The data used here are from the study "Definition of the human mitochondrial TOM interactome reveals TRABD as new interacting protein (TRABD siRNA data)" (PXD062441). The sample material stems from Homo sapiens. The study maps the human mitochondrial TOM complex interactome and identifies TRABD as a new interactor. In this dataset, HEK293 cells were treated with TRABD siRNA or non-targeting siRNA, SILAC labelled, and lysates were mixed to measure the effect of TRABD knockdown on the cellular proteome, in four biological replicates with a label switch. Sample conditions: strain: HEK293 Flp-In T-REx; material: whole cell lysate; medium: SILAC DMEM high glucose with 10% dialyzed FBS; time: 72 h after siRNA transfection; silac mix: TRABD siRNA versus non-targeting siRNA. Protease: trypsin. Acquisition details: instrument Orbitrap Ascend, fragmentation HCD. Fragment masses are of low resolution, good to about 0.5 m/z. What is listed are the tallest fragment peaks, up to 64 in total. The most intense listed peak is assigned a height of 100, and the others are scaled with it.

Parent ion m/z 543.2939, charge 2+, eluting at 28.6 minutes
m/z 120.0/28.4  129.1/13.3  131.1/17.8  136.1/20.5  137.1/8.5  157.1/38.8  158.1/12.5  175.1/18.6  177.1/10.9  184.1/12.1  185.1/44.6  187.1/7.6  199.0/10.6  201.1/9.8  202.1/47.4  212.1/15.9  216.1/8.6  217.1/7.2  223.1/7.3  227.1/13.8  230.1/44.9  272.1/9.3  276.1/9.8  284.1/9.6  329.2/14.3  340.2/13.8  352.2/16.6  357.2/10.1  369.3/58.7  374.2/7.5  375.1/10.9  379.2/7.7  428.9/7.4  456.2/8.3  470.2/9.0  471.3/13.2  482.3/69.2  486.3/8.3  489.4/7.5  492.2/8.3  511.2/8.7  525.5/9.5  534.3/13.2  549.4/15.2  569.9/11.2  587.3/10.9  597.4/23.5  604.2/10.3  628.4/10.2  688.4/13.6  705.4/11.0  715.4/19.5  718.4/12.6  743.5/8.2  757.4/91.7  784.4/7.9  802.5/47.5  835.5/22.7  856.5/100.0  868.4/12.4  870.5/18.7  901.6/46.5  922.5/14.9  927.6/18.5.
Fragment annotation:
m/z 802.5: y8
m/z 901.6: y9
m/z 185.1: y1 or b2
m/z 157.1: a2
m/z 715.4: y7
m/z 340.2: y3-NH3
m/z 534.3: precursor-H2O^2+
m/z 628.4: y6
m/z 357.2: y3
m/z 470.2: y4
m/z 784.4: y8-H2O
Candidate sequences: {"AIVSSGTLGDR[+10.0083]": "99%"}
Modifications: a heavy SILAC label on R11
Chemical formula: C38[13C]6H78N10[15N]4O17
Precursor error: -1.8 ppm
Cleavages seen: 6 of 10
Source protein: CCAAT/enhancer-binding protein zeta (CEBPZ, Q03701)
Neutral mass: 1084.573 Da